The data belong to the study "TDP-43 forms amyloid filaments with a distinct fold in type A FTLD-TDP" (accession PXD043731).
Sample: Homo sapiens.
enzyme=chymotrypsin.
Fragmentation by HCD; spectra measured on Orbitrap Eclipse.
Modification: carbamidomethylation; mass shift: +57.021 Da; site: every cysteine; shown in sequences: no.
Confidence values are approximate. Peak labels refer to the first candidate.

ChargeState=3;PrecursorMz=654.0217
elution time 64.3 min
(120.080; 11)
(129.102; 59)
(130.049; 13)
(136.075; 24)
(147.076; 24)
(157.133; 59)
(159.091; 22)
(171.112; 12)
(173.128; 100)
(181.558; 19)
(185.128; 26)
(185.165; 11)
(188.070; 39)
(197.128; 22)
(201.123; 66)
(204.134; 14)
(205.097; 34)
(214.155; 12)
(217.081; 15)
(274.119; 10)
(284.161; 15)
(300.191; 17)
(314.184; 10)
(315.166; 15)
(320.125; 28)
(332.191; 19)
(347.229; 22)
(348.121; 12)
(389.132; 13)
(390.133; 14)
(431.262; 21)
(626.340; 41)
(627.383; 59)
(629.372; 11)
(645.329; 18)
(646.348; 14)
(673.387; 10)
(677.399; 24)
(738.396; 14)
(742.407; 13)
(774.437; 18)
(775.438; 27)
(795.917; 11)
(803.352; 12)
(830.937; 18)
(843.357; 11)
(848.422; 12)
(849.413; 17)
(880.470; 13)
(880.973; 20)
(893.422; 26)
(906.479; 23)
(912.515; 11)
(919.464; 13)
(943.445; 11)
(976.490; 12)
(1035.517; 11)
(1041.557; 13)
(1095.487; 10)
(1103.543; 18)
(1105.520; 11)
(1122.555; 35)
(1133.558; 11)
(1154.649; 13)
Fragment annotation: y2 +GK = 204.134; y3 +Q = 332.191; y4 +V = 431.262; y6 +PV = 627.383; y7 +D = 742.407; y9 +AV = 912.515; y10 +E = 1041.557; y11 +L = 1154.649; y12^2 +H = 646.348; y14^2 +PS = 738.396; y16^2 +AN = 830.937; y17^2 +V = 880.470; b2 +SL = 201.123; b3 +V = 300.191; y1-18 = 129.102; y3-18 = 314.184; y3-17 = 315.166; a2 = 173.128; y17^2 iso1 = 880.973
Candidate sequences:
#1 SLVANPSHLEAVDPVVQGK (0.99)
Elemental formula: C86H142N24O28; Calculated mass: 1959.0425 Da; Precursor error: +0.4 ppm; Cleavages seen: 12 of 18; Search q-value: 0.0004; From protein: 2-oxoglutarate dehydrogenase-like, mitochondrial (OGDHL, Q9ULD0); Residues: 356-374; Taxon: Homo sapiens; Neutral mass: 1959.043 Da; Order not fixed by the main ion series: S1-L2, A4-N5, P6-S7, A11-V12, P14-V15, G18-K19